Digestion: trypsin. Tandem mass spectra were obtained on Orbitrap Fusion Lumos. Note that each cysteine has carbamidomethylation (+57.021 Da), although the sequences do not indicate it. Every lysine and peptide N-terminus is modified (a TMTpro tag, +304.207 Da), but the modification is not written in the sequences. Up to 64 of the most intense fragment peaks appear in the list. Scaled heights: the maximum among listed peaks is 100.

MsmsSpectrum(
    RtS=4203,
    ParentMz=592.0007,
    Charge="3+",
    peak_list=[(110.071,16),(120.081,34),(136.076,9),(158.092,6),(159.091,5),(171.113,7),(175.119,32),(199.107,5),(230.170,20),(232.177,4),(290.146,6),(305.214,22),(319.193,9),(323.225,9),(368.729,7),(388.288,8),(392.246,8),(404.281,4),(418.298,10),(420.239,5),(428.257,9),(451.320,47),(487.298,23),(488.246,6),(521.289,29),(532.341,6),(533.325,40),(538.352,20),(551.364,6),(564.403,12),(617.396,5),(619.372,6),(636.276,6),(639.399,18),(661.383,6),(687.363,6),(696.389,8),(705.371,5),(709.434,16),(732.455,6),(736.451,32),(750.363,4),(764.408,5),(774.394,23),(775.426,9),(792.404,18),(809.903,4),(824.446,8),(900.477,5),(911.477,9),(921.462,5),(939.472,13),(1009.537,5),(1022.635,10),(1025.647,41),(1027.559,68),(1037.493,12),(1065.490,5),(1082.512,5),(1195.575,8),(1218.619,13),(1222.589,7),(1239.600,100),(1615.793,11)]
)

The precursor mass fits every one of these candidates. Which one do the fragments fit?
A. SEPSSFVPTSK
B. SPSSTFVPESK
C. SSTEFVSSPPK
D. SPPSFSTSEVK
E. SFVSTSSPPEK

Option A. Per candidate, the matched b and y ions number 10 for A, 5 for B, 4 for C, 2 for D and 2 for E.

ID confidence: near certain
Peak assignments:
ion	m/z
y1+	451.320
y2+	538.352
y3+	639.399
y4+	736.451
y4++	368.729
b1+	392.246
b2+	521.289
b4+	705.371
b5+	792.404
b6+	939.472
b4-H2O+	687.363
b5-H2O+	774.394
b6-H2O+	921.462
a5+	764.408
a6+	911.477
immonium F	120.081
intact tag	305.214